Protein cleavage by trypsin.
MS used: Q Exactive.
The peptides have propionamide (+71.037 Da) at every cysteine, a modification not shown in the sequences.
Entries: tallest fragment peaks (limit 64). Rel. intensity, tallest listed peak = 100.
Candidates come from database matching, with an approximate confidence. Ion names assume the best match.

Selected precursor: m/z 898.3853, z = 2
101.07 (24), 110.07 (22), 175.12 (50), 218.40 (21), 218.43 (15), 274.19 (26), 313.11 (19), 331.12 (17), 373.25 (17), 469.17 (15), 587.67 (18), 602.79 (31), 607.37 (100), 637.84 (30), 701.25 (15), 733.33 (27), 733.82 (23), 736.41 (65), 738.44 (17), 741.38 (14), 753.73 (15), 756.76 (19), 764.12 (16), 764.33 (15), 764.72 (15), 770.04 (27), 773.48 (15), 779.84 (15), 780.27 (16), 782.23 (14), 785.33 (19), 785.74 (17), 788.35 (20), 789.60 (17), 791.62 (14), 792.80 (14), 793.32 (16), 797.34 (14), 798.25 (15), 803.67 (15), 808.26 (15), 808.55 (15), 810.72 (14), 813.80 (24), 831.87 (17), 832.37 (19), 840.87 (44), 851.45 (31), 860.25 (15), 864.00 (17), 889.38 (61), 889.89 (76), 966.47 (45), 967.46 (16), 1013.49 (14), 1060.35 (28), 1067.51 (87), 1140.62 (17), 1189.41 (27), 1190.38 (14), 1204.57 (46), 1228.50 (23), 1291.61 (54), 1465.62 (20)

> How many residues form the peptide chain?
15 residues in total.

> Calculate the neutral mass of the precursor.
M = (m/z − 1.00728) × 2 = 1794.756 Da.

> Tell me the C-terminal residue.
Arginine, symbol R.

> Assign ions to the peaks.
y5: 607.37
y9: 1067.51
parent-NH3²⁺: 889.89
y6: 736.41
parent-H2O²⁺: 889.38
y11: 1291.61
y1: 175.12
y10: 1204.57
y8: 966.47
y14²⁺: 840.87
y7: 851.45
y10²⁺: 602.79
b9: 1060.35
b10: 1189.41
y12²⁺: 733.33
y2: 274.19
Imm-Q: 101.07
Imm-H: 110.07
y12: 1465.62
y13-H2O²⁺: 788.35
b3-H2O: 313.11
y14-NH3²⁺: 832.37
y14-H2O²⁺: 831.87
b3: 331.12
y3: 373.25
HTDD internal: 469.17

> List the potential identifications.
DSQCSHTDDEPHVVR
Reliability: almost certain, 99%

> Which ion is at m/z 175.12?
m/z 175.12 is assigned as y1, that is, the last residue (R), charge 1+.

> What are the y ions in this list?
y1, y2, y3, y5, y6, y7, y8, y9, y10, y11, y12 and y14.